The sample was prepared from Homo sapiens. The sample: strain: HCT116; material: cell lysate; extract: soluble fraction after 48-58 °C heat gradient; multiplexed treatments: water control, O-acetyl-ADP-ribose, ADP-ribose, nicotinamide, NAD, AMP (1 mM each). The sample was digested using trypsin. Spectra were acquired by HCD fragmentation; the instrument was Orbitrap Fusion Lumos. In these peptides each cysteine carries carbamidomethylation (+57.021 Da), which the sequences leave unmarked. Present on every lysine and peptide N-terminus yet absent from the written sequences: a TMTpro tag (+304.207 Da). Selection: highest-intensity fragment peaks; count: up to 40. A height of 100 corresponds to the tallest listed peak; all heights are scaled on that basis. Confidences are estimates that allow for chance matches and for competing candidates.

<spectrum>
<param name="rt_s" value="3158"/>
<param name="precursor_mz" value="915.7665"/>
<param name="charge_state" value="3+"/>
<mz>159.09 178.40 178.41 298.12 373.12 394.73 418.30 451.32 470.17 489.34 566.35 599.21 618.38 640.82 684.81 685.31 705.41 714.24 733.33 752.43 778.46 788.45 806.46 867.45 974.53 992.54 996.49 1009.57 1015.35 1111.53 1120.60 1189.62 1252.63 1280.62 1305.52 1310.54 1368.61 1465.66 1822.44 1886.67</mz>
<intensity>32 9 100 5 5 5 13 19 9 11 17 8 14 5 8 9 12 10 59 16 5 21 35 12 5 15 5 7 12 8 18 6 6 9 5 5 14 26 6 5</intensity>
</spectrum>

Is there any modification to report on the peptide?
No, nothing to report.

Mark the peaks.
y1 +K at 451.32 | y2 +D at 566.35 | y3 +W at 752.43 | y4 +D at 867.45 | y5 +E at 996.49 | y6 +D at 1111.53 | y8 +PC at 1368.61 | y8^2 at 684.81 | y9 +P at 1465.66 | y9^2 at 733.33 | b1 +L at 418.30 | b2 +A at 489.34 | b3 +E at 618.38 | b4 +S at 705.41 | b5 +T at 806.46 | b6 +W at 992.54 | b7 +Q at 1120.60 | b8 +C at 1280.62 | b5-18 at 788.45 | b6-18 at 974.53 | a5 at 778.46 | a8 at 1252.63 | int. PCD at 373.12 | int. PPCD at 470.17 | int. PPCDE at 599.21 | int. PPCDED at 714.24 | imm W at 159.09 | y8^2+i at 685.31

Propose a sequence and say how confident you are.
LAESTWQCPPCDEDWDK
Estimated confidence: near certain

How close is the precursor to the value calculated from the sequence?
Theoretical m/z 915.7642; mass error +2.5 ppm.

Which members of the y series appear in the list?
y1, y2, y3, y4, y5, y6, y8 and y9.